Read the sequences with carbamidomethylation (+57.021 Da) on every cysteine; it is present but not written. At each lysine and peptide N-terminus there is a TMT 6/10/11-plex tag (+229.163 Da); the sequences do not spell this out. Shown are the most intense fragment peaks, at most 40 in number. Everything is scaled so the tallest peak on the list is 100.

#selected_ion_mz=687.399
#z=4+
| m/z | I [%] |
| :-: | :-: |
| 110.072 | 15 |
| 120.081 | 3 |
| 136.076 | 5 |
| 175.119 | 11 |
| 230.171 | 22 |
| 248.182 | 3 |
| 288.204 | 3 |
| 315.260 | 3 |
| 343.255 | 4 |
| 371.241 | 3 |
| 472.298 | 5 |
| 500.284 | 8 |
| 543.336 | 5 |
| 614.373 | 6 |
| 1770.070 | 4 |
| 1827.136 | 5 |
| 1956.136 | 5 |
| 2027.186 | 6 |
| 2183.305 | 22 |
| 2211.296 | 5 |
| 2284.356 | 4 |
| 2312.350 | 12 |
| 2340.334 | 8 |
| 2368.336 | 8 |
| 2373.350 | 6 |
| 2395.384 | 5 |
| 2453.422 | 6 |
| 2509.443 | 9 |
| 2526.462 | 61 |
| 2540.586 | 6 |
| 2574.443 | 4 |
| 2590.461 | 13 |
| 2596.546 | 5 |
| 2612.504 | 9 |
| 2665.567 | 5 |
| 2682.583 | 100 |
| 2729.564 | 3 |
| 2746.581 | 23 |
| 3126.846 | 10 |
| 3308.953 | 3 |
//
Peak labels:
mz,ion
175.119,y1 +R
288.204,y2 +L
343.255,b1 +L
472.298,b2 +E
543.336,b3 +A
614.373,b4 +A
1827.136,b11
2183.305,b14 +LQD
2312.350,b15 +E
371.241,y3-CH4SO
500.284,y4-CH4SO
1770.070,y11-CH4SO
1956.136,y13-CH4SO
2211.296,y16-CH4SO
2340.334,y17-CH4SO
2395.384,b16-CH4SO
315.260,a1
2284.356,a15
2746.581,prec
230.171,whole tag
Ranked matches:
* LEAALGEAKKQLQDEM(ox)LR [near certain, 99%]
Modified residues: oxidation on M16; Formula: C111[13C]12H211N28[15N]3O36S; Intensity explained: 37%; Cleavages seen: 9 of 17; Source protein: Prelamin-A/C (LMNA, P02545); Neutral mass: 2745.567 Da

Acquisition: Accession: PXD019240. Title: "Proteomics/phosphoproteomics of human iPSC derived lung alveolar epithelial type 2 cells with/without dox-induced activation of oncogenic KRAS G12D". The specimen is from Homo sapiens. Experimental condition: strain: iPSC line with NKX2-1 GFP and SFTPC tdTomato reporters; material: iPSC-derived alveolar epithelial type 2 cells; genotype: doxycycline-inducible KRAS G12D in AAVS1; extract: whole proteome; tmt mix: doxycycline vs vehicle. The proteins underwent trypsin digestion. MS instrument: Q Exactive HF-X. Multiply charged fragments may be listed at their singly charged m/z, since the data were charge-deconvoluted.